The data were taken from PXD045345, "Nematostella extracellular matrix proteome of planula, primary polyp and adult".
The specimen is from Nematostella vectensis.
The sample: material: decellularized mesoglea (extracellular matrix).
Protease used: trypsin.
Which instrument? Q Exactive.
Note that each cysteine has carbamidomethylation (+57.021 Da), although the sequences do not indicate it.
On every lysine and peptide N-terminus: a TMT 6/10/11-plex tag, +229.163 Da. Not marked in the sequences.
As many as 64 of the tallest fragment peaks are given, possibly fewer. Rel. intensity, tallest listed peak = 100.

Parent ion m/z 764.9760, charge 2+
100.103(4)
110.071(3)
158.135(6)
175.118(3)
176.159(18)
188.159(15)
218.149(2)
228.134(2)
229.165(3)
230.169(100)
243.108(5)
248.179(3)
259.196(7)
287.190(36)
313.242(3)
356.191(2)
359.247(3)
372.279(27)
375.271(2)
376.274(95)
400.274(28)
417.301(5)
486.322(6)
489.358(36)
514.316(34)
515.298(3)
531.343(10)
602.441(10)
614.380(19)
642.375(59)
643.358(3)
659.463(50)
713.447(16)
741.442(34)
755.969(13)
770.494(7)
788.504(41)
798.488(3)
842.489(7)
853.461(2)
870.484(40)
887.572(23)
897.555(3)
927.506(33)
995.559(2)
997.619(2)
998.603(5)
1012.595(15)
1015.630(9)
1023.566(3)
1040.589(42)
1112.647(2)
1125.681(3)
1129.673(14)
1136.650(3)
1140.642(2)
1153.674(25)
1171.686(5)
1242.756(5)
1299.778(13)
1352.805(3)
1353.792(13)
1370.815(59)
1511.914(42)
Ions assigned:
- 376.274: y1
- 489.358: y2
- 602.441: y3
- 659.463: y4
- 788.504: y5
- 887.572: y6
- 1015.630: y7
- 1129.673: y8
- 1242.756: y9
- 287.190: b1
- 400.274: b2
- 514.316: b3
- 642.375: b4
- 741.442: b5
- 870.484: b6
- 927.506: b7
- 1040.589: b8
- 1153.674: b9
- 359.247: y1-NH3
- 770.494: y5-H2O
- 997.619: y7-H2O
- 998.603: y7-NH3
- 1112.647: y8-NH3
- 853.461: b6-NH3
- 1023.566: b8-NH3
- 1136.650: b9-NH3
- 259.196: a1
- 372.279: a2
- 486.322: a3
- 614.380: a4
- 713.447: a5
- 842.489: a6
- 1012.595: a8
- 1125.681: a9
- 755.969: precursor-H2O++
- 228.134: internal LN
- 243.108: internal NQ
- 356.191: internal LNQ
- 230.169: cleaved tag
Putative peptide: GLNQVEGLIK
How sure: near certain
Could also be: none close
Modified residues: only the fixed ones
Molecular formula: C63[13C]8H123N15[15N]2O19
Theoretical neutral mass: 1527.9390 Da
Precursor mass error: -1.0 ppm
Share of listed intensity explained: 79%
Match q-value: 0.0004
Protein match: Mitochondrial creatine kinase (NEMVEDRAFT_v1g88035, A7RNR3)
Organism: Nematostella vectensis